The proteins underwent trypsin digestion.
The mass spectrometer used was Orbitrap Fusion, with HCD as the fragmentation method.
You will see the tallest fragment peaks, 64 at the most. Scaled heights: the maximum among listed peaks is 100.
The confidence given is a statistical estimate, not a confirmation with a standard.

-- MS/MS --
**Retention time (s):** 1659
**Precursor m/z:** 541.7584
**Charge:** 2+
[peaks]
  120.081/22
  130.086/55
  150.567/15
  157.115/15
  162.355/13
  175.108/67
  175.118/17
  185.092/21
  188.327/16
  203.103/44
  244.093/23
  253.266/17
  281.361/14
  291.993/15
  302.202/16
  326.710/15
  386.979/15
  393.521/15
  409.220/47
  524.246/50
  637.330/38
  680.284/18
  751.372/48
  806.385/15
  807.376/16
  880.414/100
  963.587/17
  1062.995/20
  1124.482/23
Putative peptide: TTENIDYAR, almost certain, 99%
Mass error: -1.6 ppm | Measured neutral mass: 1081.502 Da
Identified fragments: 880.41: y7; 175.11: a2; 524.25: y4; 751.37: y6; 409.22: y3; 203.10: b2; 637.33: y5; 244.09: internal-EN; 185.09: b2-18; 175.12: y1